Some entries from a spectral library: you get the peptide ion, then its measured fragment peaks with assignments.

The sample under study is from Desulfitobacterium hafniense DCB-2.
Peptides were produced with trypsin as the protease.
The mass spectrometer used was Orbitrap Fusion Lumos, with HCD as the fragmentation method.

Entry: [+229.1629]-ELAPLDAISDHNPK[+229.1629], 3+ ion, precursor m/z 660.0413
1255.679/0.13
1165.593/0.15
1162.584/0.20
1161.702/0.21
1161.583/0.13
940.539/0.16
939.536/0.13 "b7"
904.461/0.14
900.452/0.09
890.484/0.11
868.499/0.26 "b6"
804.438/0.13
803.433/0.10
712.891/0.14
712.390/0.11
638.355/0.11
633.342/0.12
587.374/0.13 "y3"
548.276/0.08
543.336/0.57 "b3"
529.794/0.13
529.293/0.13
517.284/0.38
496.281/0.30
473.330/0.69 "y2"
472.299/0.19 "b2"
463.309/0.12
376.277/0.42 "y1"
372.684/0.09
359.214/0.17 "b1"
343.256/0.16
326.172/0.17 "PLD internal"
315.260/0.09
301.208/0.11
252.110/0.09
230.171/1.00 "intact tag"
178.255/0.31
175.120/0.11
136.076/0.11
110.072/0.50 "imm. H"
P(correct): 0.99

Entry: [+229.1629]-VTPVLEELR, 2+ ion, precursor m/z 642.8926
1130.658/0.52
1129.660/0.51
1127.650/0.46
1126.650/0.41
1112.637/0.08
1055.613/0.17
997.580/0.31 "b7"
969.585/0.09 "a7"
956.544/0.36 "y8"
912.518/0.21
868.538/0.30 "b6"
855.496/0.51 "y7"
739.495/0.27 "b5"
626.410/0.53 "b4"
620.879/0.10
598.415/0.12 "a4"
568.300/0.08 "PVLEE internal"
530.297/0.28
439.257/0.11 "PVLE internal"
430.288/0.51 "b2"
417.247/0.18 "y3"
386.262/0.11
376.277/0.08
372.178/0.10 "LEE internal"
329.240/0.48 "b1"
310.214/0.11 "PVL internal"
301.245/0.39 "a1"
298.177/0.10 "TPV internal"
288.204/0.67 "y2"
271.178/0.15 "y2-NH3"
243.135/0.13 "LE internal"
230.171/1.00 "intact tag"
215.140/0.07 "LE-CO internal"
197.129/0.17 "PV internal"
186.154/0.08
178.251/0.08
175.120/0.61 "y1"
169.134/0.14 "PV-CO internal"
158.093/0.18 "y1-NH3"
102.055/0.07 "imm. E"
P(correct): 0.99

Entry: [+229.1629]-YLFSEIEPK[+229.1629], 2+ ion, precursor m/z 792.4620
1429.796/0.04
1428.796/0.04
1426.786/0.09
1425.789/0.07
1354.750/0.04
1191.687/0.07 "y8"
1111.592/0.30 "b7"
1083.597/0.06 "a7"
1078.602/0.11 "y7"
982.549/0.22 "b6"
954.554/0.06 "a6"
931.534/0.12 "y6"
869.464/0.52 "b5"
851.454/0.08 "b5-H2O"
844.502/0.05 "y5"
841.469/0.16 "a5"
740.422/0.16 "b4"
722.411/0.03 "b4-H2O"
715.459/0.09 "y4"
712.427/0.04 "a4"
653.389/0.22 "b3"
625.394/0.08 "a3"
602.374/0.13 "y3"
584.363/0.10 "y3-H2O"
506.320/0.34 "b2"
478.325/0.10 "a2"
477.236/0.02 "LFSE internal"
473.331/1.00 "y2"
393.235/0.52 "b1"
376.278/0.13 "y1"
365.240/0.23 "a1"
346.141/0.02
316.202/0.02
315.204/0.04
230.177/0.03
230.171/0.71 "intact tag"
188.160/0.06
186.154/0.03
176.160/0.04
173.150/0.03
P(correct): 0.99

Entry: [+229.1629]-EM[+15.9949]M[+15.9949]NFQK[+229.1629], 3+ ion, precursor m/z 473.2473
791.440/0.15
790.443/0.14
788.433/0.22
787.433/0.21
767.329/0.16 "b4"
703.331/0.23 "b4-CH4SO"
675.336/0.07
672.379/0.07
658.363/0.37
653.286/0.11 "b3"
651.405/0.14 "y3"
639.332/0.12
589.288/0.09 "b3-CH4SO"
587.326/0.27
542.316/0.07
506.250/0.63 "b2"
504.336/0.65 "y2"
487.310/0.48 "y2-NH3"
486.326/0.10 "y2-H2O"
458.283/0.09
442.252/0.21 "b2-CH4SO"
403.193/0.15
393.705/0.08
386.262/0.11
376.277/1.00 "y1"
371.194/0.32
361.658/0.07
359.242/0.07
359.214/0.53 "b1"
352.169/0.10
331.219/0.10 "a1"
329.658/0.12
320.653/0.07
320.170/0.15
297.659/0.10
253.629/0.20
230.171/0.71 "intact tag"
221.629/0.08
175.120/0.27
120.081/0.60 "imm. F"
P(correct): 0.99

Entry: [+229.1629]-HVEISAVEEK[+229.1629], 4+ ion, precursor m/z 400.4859
866.496/0.11 "b6"
848.485/0.07 "b6-H2O"
795.459/0.18 "b5"
777.448/0.23 "b5-H2O"
708.427/0.13 "b4"
634.363/0.18 "y3"
616.353/0.18 "y3-H2O"
598.342/0.08
595.342/1.00 "b3"
588.430/0.06
567.348/0.09 "a3"
505.321/0.52 "y2"
487.310/0.24 "y2-H2O"
475.346/0.08
466.300/0.46 "b2"
438.304/0.05 "a2"
424.747/0.07 "b6-H2O²⁺"
398.233/0.18 "b5²⁺"
389.228/0.71 "b5-H2O²⁺"
376.277/0.92 "y1"
372.282/0.09
367.231/0.71 "b1"
354.717/0.15 "b4²⁺"
340.720/0.11
339.236/0.07 "a1"
331.714/0.18
301.208/0.06
298.175/0.61 "b3²⁺"
294.146/0.05
287.193/0.09
284.177/0.18
244.158/0.10 "y2-H2O²⁺"
241.083/0.05
233.653/0.09 "b2²⁺"
230.171/0.39 "intact tag"
201.124/0.05 "IS internal"
197.129/0.06
195.113/0.05
183.113/0.08 "IS-H2O internal"
102.055/0.32 "imm. E"
P(correct): 0.99

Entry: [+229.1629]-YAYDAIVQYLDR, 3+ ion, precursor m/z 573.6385
926.484/0.15 "b6"
906.507/0.05 "y7"
898.490/0.06 "a6"
869.451/0.04
813.400/0.65 "b5"
793.422/0.32 "y6"
785.405/0.06 "a5"
742.363/1.00 "b4"
694.354/0.31 "y5"
677.329/0.09 "y5-NH3"
676.342/0.06 "y5-H2O"
657.351/0.03
627.336/0.11 "b3"
566.295/0.23 "y4"
549.269/0.04 "y4-NH3"
490.321/0.03
474.242/0.15
464.273/0.15 "b2"
403.231/0.10 "y3"
393.235/0.11 "b1"
391.199/0.03 "VQY internal"
386.205/0.03 "y3-NH3"
376.277/0.04
365.240/0.04 "a1"
338.676/0.05 "y5-H2O²⁺"
290.147/0.05 "y2"
273.120/0.09 "y2-NH3"
264.135/0.04
249.161/0.04
247.109/0.03
246.125/0.03
230.171/0.18 "intact tag"
228.135/0.08 "VQ internal"
211.109/0.03
185.165/0.04
178.252/0.13
175.120/0.31 "y1"
158.093/0.05 "y1-NH3"
136.076/0.19 "imm. Y"
120.081/0.03
P(correct): 0.99